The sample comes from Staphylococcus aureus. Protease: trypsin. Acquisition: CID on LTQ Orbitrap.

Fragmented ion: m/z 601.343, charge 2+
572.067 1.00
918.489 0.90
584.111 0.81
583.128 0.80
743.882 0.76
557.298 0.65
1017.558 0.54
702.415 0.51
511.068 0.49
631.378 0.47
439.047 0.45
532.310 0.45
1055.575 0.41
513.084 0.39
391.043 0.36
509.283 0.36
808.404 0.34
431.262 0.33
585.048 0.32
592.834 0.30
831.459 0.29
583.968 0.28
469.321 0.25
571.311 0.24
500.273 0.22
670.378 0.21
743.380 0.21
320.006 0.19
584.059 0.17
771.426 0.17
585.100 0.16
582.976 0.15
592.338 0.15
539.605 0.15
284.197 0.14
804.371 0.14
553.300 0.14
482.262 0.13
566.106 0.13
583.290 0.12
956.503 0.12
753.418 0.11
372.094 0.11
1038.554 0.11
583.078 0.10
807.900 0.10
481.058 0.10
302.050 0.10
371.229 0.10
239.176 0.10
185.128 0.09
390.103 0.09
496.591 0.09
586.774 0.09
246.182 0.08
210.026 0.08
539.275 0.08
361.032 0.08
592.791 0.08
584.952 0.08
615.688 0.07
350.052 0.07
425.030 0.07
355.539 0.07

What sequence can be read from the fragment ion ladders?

For precursor m/z 601.343 and charge 2+: neutral mass 1200.671 Da.

y series, read from the C-terminus, beginning at water plus a proton (19.018):
y2 246.182: +227.164 = a gap (could be K + V, in either order)
y4 431.262: +185.080 = a gap (could be A + N, or G + Q, in either order)
y5 532.310: +101.048 = T
y6 631.378: +99.068 = V
y7 702.415: +71.037 = A
y8 831.459: +129.044 = E
y9 918.489: +87.030 = S
y10 1017.558: +99.069 = V
Remaining mass between the last y ion and MH+: 184.12 = a gap (could be A + L/I, in either order)

b ladder as read from the N-terminus, with a proton (1.007) as the base:
b2 185.128: +184.121 = a gap (could be A + L/I, in either order)
b3 284.197: +99.069 = V
b4 371.229: +87.032 = S
b5 500.273: +129.044 = E
b6 571.311: +71.038 = A
b7 670.378: +99.067 = V
b8 771.426: +101.048 = T
b10 956.503: +185.077 = a gap (could be A + N, or G + Q, in either order)
b11 1055.575: +99.072 = V
Final b -> MH+ less water: 128.09 = K

Together the steps give [184.121]VSEAVT[185.077]VK, with each open stretch written as its mass.

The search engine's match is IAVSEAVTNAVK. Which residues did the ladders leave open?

184.121 = IA (calculated 184.121)
185.077 = NA (calculated 185.080)
The whole peptide comes to 1200.671 Da, against 1200.671 measured.

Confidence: 0.99
Assigned peaks: 185.128: b2; 246.182: y2; 284.197: b3; 371.229: b4; 431.262: y4; 482.262: b5-18; 500.273: b5; 509.283: y10^2+; 532.310: y5; 553.300: b6-18; 571.311: b6; 592.338: precursor-18^2+; 592.834: precursor-17^2+; 631.378: y6; 670.378: b7; 702.415: y7; 753.418: b8-18; 771.426: b8; 831.459: y8; 918.489: y9; 956.503: b10; 1017.558: y10; 1038.554: b11-17; 1055.575: b11